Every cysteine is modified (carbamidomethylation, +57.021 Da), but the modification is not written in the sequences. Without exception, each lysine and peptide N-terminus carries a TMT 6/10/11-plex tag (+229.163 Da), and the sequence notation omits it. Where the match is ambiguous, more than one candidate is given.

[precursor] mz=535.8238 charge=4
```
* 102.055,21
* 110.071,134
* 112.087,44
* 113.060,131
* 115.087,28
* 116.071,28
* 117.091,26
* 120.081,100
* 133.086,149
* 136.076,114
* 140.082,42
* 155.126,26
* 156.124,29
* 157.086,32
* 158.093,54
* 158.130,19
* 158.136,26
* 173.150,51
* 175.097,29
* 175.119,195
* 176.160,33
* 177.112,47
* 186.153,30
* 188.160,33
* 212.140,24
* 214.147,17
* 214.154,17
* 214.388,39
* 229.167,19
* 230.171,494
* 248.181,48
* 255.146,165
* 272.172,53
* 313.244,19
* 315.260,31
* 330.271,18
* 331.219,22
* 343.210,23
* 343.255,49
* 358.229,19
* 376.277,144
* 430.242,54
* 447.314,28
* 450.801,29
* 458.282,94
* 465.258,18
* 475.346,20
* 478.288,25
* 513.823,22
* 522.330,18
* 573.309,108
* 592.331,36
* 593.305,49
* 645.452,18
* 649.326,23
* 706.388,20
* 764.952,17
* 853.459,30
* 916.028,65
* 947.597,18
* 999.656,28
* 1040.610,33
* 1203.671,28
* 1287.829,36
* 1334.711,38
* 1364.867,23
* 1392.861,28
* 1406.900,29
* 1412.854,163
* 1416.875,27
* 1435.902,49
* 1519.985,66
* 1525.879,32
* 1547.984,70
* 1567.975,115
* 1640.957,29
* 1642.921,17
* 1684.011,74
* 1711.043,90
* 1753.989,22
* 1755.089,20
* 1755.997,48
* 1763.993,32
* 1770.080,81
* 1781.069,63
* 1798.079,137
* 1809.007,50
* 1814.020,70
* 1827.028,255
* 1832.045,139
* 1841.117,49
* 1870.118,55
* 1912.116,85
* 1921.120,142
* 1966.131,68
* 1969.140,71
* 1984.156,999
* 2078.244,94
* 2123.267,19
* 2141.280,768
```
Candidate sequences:
- LDDKKFLYSAPR (very strong)
Modified residues: only the fixed ones
Formula: C91[13C]12H165N20[15N]3O25
Calculated mass: 2139.2661 Da
Precursor mass error: +0.0 ppm
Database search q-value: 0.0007
Precursor neutral mass: 2139.266 Da
Residues the ladder does not order: none
Matched peaks: 230.171 is cleaved tag, 175.119 is y1+, 255.146 is y2-NH3+, 1798.079 is b9+, 1567.975 is y9+, 136.076 is Imm-Y, 573.309 is b3+, 120.081 is Imm-F, 458.282 is b2+, 1711.043 is b8+, 1770.080 is a9+, 1547.984 is b7+, 1519.985 is a7+, 158.093 is y1-NH3+, 430.242 is y4+, 272.172 is y2+, 593.305 is y5+, 343.255 is b1+, 112.087 is Imm-R-NH3, 1287.829 is b5+, 315.260 is a1+, 853.459 is y7+, 1416.875 is b6-H2O+, 343.210 is y3+, 706.388 is y6+

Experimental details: Material from Homo sapiens was analysed. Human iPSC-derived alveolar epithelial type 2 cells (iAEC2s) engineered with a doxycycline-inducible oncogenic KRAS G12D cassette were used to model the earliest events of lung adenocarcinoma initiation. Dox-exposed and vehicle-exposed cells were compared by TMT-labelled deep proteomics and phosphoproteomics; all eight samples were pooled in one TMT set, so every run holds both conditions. Conditions of this sample: strain: iPSC line with NKX2-1 GFP and SFTPC tdTomato reporters; material: iPSC-derived alveolar epithelial type 2 cells; genotype: doxycycline-inducible KRAS G12D in AAVS1; extract: whole proteome; tmt mix: doxycycline vs vehicle. Digest: trypsin. MS used: Q Exactive HF-X. Fragments with a clear isotope pattern were recalculated as singly charged ions.